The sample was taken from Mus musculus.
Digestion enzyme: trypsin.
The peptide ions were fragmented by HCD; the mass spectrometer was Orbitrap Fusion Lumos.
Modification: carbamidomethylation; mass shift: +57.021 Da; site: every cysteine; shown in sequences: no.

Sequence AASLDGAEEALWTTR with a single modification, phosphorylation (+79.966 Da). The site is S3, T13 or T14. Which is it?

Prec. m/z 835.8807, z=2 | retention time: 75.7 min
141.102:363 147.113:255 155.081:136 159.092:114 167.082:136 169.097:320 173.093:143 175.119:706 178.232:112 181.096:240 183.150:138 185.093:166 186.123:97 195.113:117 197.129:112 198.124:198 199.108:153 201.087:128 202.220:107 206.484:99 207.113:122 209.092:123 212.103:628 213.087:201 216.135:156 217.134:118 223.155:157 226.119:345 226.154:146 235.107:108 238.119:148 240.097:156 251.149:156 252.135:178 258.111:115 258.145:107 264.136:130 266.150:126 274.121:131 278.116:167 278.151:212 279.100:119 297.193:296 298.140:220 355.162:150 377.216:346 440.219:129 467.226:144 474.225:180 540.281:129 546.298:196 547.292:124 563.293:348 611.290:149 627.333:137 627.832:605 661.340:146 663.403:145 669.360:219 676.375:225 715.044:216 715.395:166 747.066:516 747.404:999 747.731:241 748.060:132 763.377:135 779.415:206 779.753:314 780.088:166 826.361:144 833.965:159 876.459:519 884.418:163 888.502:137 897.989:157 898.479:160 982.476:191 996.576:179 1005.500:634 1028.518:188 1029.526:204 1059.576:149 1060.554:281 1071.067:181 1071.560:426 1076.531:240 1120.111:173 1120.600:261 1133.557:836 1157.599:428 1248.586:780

Site: S3. Peptide: AAS[Phospho]LDGAEEALWTTR. y8 at 1005.500, y10 at 1133.557 and y11 at 1248.586 can be matched with the modification on S3, but not with it on T13. When tested against y8 at 1005.500, y10 at 1133.557 and y11 at 1248.586, the placement at S3 holds and the placement at T14 does not.

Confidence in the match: 99%
Peak annotations: 159.09 -> imm(W) | 175.12 -> y1 | 212.10 -> b3-H3PO4 | 240.10 -> internal GAE-H2O | 258.11 -> internal GAE | 377.22 -> y3 | 440.22 -> b5-H3PO4 | 563.29 -> y4 | 676.38 -> y5 | 826.36 -> b9-H3PO4 | 876.46 -> y7 | 1005.50 -> y8 | 1076.53 -> y9 | 1133.56 -> y10 | 1248.59 -> y11